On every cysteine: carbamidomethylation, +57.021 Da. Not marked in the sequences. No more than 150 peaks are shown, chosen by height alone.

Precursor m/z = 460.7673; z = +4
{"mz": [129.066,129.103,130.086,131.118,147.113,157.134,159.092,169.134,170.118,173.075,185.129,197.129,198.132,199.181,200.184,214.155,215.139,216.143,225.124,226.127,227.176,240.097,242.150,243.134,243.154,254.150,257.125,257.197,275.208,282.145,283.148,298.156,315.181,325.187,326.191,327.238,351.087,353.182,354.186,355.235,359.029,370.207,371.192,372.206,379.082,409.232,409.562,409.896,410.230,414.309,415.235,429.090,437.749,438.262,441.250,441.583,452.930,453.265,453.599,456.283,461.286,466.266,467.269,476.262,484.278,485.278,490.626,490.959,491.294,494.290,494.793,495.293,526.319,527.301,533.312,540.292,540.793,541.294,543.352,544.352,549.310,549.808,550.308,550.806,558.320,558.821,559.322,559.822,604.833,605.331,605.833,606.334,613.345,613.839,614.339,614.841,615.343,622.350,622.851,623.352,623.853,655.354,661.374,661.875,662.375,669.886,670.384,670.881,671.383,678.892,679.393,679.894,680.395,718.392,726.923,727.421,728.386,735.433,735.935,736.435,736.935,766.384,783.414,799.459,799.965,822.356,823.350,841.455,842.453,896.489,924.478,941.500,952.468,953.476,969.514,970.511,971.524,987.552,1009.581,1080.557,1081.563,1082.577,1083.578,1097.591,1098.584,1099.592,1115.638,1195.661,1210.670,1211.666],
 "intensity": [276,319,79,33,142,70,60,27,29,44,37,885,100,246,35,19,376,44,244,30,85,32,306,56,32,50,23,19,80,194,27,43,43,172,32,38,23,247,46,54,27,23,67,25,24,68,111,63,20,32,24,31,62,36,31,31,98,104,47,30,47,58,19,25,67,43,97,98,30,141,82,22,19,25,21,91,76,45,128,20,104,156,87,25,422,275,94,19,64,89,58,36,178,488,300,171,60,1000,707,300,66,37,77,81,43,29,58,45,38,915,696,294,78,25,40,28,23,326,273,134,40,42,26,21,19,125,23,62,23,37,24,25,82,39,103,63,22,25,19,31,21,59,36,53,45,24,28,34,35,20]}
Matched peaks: y1 +K = 147.113, y2 +K = 275.208, y5 +EQW = 718.392, y6++ +R = 437.749, y7++ +L = 494.290, y8 +Q = 1115.638, y8++ = 558.320, y9++ +Q = 622.350, y9+++ = 415.235, y10++ +L = 678.892, y10+++ = 452.930, y11++ +L = 735.433, y11+++ = 490.626, y13++ +GA = 799.459, y13+++ = 533.312, b2 +EI = 243.134, b4 +GA = 371.192, b5 +L = 484.278, y1-H2O = 129.103, y1-NH3 = 130.086, y2-H2O = 257.197, y8-H2O++ = 549.310, y8-NH3++ = 549.808, y9-H2O++ = 613.345, y9-NH3++ = 613.839, y10-H2O++ = 669.886, y10-NH3++ = 670.384, y11-NH3++ = 726.923, b2-H2O = 225.124, b3-H2O = 282.145, b4-H2O = 353.182, b5-H2O = 466.266, a2 = 215.139, a5 = 456.283, int. GA = 129.066, int. AL-CO = 157.134, int. AL = 185.129, int. LL-CO = 199.181, int. LQ-CO = 214.155, int. LL = 227.176, int. LQ = 242.150, int. QQ = 257.125, int. WK = 315.181, int. LLQ = 355.235, int. LQQ = 370.207, W immonium = 159.092, int. LL-CO 13C = 200.184, a2 13C = 216.143, b2-H2O 13C = 226.127, int. LQ 13C = 243.154, b3-H2O 13C = 283.148, b4-H2O 13C = 354.186, y10+++ 13C = 453.265, y10+++ 13C2 = 453.599, b5-H2O 13C = 467.269, b5 13C = 485.278, y11+++ 13C = 490.959, y11+++ 13C2 = 491.294, y7++ 13C = 494.793, y7++ 13C2 = 495.293, y8-NH3++ 13C = 550.308, y8-NH3++ 13C2 = 550.806, y8++ 13C = 558.821, y8++ 13C2 = 559.322, y8++ 13C3 = 559.822, y9-NH3++ 13C = 614.339, y9-NH3++ 13C2 = 614.841, y9-NH3++ 13C3 = 615.343, y9++ 13C = 622.851, y9++ 13C2 = 623.352, y9++ 13C3 = 623.853, y10-NH3++ 13C = 670.881, y10-NH3++ 13C2 = 671.383, y10++ 13C = 679.393, y10++ 13C2 = 679.894, y10++ 13C3 = 680.395, y11-NH3++ 13C = 727.421, y11++ 13C = 735.935, y11++ 13C2 = 736.435, y11++ 13C3 = 736.935, y13++ 13C = 799.965
Top hit: EIGALLQQLREQWKK, almost certain
PTMs: none | Molecular formula: C83H138N24O23 | Calculated monoisotopic mass: 1839.0367 Da | Cleavages seen: 10 of 14 | Protein match: CCA tRNA nucleotidyltransferase 1, mitochondrial (TRNT1, Q96Q11) | Residues: 403-417

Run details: Species sampled: Homo sapiens. Digest: trypsin. Fragmentation: HCD.